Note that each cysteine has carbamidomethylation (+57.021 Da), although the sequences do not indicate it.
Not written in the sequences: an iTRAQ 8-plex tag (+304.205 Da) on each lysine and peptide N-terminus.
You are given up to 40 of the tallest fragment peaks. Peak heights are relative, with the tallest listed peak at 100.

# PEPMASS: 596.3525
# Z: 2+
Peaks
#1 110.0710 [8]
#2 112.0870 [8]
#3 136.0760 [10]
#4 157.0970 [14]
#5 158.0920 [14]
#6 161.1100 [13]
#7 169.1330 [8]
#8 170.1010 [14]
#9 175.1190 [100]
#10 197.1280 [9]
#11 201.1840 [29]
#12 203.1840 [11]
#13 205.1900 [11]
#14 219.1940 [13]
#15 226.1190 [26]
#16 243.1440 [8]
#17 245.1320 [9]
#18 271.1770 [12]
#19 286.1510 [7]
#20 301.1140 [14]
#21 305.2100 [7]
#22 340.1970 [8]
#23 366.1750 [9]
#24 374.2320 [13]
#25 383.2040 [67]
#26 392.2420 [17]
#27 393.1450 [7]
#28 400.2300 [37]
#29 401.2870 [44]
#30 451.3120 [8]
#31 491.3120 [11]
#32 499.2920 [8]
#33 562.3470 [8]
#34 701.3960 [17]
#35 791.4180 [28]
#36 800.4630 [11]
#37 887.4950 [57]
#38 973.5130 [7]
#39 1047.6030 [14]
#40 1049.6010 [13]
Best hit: SVANDLLR - 0.98
PTMs: only the fixed ones | Intensity explained: 41% | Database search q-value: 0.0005 | Protein: PDZ domain-containing protein (PTTT1_LOCUS9813, A0A8J9X1N9) | Protein positions: 653-660 | Protein's organism: Phaeodactylum tricornutum | Measured neutral mass: 1190.690 Da | Order taken from the database: N4-D5
Interpreted peaks: [(112.0870, "R-NH3 immonium"), (158.0920, "y1-NH3"), (175.1190, "y1"), (271.1770, "y2-NH3"), (301.1140, "internal AND"), (305.2100, "tag ion"), (392.2420, "b1"), (401.2870, "y3"), (491.3120, "b2"), (499.2920, "y4-NH3"), (562.3470, "b3"), (701.3960, "y6"), (791.4180, "b5"), (800.4630, "y7")]

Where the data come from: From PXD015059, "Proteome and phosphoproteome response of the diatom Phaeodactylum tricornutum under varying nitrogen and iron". The sample was sourced from Phaeodactylum tricornutum. Sample details: material: cells. Peptides were generated by digestion with trypsin. Data were collected on LTQ Orbitrap Velos.